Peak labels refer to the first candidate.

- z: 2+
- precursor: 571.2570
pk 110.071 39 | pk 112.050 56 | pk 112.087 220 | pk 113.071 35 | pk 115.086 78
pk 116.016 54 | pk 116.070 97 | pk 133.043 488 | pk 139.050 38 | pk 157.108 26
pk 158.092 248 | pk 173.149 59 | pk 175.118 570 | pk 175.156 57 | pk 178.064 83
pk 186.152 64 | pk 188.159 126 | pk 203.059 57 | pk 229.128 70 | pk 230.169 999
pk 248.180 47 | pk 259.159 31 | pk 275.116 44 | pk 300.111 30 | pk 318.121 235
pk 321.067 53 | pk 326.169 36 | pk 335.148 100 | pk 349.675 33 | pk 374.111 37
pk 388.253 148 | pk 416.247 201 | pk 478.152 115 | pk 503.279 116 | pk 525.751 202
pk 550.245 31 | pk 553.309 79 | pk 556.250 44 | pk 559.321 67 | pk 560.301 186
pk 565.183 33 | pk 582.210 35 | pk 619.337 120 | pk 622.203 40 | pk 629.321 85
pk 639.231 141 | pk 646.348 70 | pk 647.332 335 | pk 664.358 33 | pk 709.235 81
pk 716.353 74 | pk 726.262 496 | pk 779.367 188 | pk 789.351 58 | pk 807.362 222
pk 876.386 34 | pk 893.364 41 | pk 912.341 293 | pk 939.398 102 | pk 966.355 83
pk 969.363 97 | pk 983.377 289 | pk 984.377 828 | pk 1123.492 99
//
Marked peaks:
175.118: y1+
335.148: y2+
582.210: y4+
639.231: y5+
726.262: y6+
416.247: b1+
503.279: b2+
560.301: b3+
647.332: b4+
807.362: b5+
157.108: y1-H2O+
158.092: y1-NH3+
318.121: y2-NH3+
478.152: y3-NH3+
565.183: y4-NH3+
622.203: y5-NH3+
709.235: y6-NH3+
629.321: b4-H2O+
789.351: b5-H2O+
388.253: a1+
619.337: a4+
779.367: a5+
112.087: immonium R-NH3
133.043: immonium C(cam)
230.169: intact tag
Putative peptide: [TMT6plex]-WSGSC[Carbamidomethyl]C[Carbamidomethyl]R
Confidence in the match: 99%
Theoretical neutral mass: 1140.5007 Da
Precursor error: -1.1 ppm
Backbone bonds with an ion: 6 of 6
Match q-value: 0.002
Measured neutral mass: 1140.499 Da
Termini: one end was not made by the enzyme
Order not shown by the fragments: none

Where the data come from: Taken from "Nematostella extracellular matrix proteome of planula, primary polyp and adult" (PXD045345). The sample was taken from Nematostella vectensis. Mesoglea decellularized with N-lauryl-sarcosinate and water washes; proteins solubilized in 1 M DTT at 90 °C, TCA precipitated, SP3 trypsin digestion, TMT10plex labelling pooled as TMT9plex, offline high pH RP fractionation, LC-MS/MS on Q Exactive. Peptides were produced with trypsin as the protease. Acquired on Q Exactive.